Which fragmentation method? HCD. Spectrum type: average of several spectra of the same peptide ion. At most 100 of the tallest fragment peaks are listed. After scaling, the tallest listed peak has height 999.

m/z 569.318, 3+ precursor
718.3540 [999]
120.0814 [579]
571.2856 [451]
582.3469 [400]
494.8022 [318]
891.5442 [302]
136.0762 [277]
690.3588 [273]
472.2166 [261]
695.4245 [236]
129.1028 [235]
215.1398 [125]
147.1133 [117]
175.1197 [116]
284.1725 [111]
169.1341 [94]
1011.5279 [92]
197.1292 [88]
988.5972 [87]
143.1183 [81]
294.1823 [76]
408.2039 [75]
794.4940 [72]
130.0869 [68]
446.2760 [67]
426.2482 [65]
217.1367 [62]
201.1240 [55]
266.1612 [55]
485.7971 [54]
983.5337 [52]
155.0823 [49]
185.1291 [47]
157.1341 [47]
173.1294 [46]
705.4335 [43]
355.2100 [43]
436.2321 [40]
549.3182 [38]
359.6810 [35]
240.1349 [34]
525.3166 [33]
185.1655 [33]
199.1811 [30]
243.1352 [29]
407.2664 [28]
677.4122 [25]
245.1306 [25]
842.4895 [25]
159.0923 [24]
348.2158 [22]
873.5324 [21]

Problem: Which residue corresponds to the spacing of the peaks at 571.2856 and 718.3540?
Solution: For a gap of 147.0684, the match is phenylalanine (F), with residue mass 147.0684.

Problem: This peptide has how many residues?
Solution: 16 amino acid residues.

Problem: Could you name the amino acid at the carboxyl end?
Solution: The residue is lysine (K).

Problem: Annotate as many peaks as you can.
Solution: 147.1133 (y1); 284.1725 (y2); 355.2100 (y3); 426.2482 (y4); 525.3166 (y5); 695.4245 (y7); 348.2158 (y7^2); 794.4940 (y8); 891.5442 (y9); 446.2760 (y9^2); 988.5972 (y10); 494.8022 (y10^2); 472.2166 (b4); 571.2856 (b5); 718.3540 (b6); 359.6810 (b6^2); 408.2039 (b7^2); 1011.5279 (b9); 129.1028 (y1-H2O); 130.0869 (y1-NH3); 266.1612 (y2-H2O); 690.3588 (a6); 983.5337 (a9); 169.1341 (PV-CO internal); 197.1292 (PV internal); 217.1367 (FP-CO internal); 245.1306 (FP internal); 294.1823 (PPV internal); 407.2664 (PPVI internal); 120.0814 (immonium F)

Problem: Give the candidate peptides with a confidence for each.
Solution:
* RAEDVFPPVIGVAAHK (99%)

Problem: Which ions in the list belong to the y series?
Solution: y1, y2, y3, y4, y5, y7, y8, y9 and y10.

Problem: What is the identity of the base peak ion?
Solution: The peak at m/z 718.3540 is assigned to b6, which represents the first 6 residues (RAEDVF), charge 1+.